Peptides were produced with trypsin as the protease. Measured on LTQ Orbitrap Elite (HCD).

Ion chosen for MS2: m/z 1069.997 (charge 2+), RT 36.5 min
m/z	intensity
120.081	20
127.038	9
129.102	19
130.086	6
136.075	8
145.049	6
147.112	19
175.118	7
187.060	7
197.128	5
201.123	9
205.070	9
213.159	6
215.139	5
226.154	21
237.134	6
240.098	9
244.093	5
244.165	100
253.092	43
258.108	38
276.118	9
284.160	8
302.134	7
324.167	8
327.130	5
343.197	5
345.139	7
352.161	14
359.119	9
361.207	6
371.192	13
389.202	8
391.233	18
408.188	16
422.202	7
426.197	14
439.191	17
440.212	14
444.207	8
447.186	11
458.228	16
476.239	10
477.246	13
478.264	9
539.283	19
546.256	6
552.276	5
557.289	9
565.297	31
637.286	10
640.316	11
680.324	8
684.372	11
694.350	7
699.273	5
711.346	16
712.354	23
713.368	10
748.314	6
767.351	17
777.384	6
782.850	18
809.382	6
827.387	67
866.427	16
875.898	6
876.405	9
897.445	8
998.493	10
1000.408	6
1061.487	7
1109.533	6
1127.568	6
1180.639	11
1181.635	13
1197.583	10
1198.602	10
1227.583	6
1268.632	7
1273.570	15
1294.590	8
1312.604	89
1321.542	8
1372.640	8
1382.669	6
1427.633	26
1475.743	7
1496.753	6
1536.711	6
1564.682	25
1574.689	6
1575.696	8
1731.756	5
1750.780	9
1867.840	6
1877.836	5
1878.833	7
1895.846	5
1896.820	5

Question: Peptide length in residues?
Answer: It has 20 residues.

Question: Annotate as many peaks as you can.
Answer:
- 244.165: y2
- 1312.604: y12
- 827.387: b8
- 253.092: internal-HD
- 258.108: b3-H2O
- 565.297: y5
- 1427.633: y13
- 1564.682: y14
- 712.354: b7
- 226.154: y2-H2O
- 120.081: F immonium
- 129.102: y1-H2O
- 147.112: y1
- 391.233: y3
- 782.850: y14^2
- 439.191: internal-SVHD
- 767.351: y7
- 458.228: b5-H2O
- 866.427: y8
- 1273.570: b12
- 352.161: internal-VHD
- 371.192: b4-H2O
- 447.186: internal-DPFS
- 476.239: b5
- 637.286: b12^2
- 201.123: internal-IS
- 478.264: y4
- 276.118: b3
- 557.289: b6-H2O
- 1750.780: y16
- 876.405: y16^2 isotope
- 324.167: internal-SVH
- 1372.640: b13
- 680.324: y6
- 1294.590: y12-H2O
- 1575.696: b15 isotope
- 389.202: b4
- 302.134: internal-SDV
- 1061.487: precursor-NH3^2
- 1878.833: b18-H2O isotope
- 694.350: b7-H2O
- 809.382: b8-H2O
- 130.086: y1-NH3
- 875.898: y16^2
- 546.256: internal-PFSDV
- 1574.689: b15
- 361.207: a4
- 237.134: internal-VH
- 1867.840: a18
- 1895.846: b18
- 197.128: internal-TI-H2O
- 215.139: internal-TI
- 1877.836: b18-H2O

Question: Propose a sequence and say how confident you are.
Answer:
* SSTISVHDPFSDVSDSSFPK, confident

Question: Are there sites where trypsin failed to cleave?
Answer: Missed cleavages: none.

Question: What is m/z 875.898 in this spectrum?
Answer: Peak m/z 875.898 -> y16^2: the last 16 residues (SVHDPFSDVSDSSFPK), charge 2+.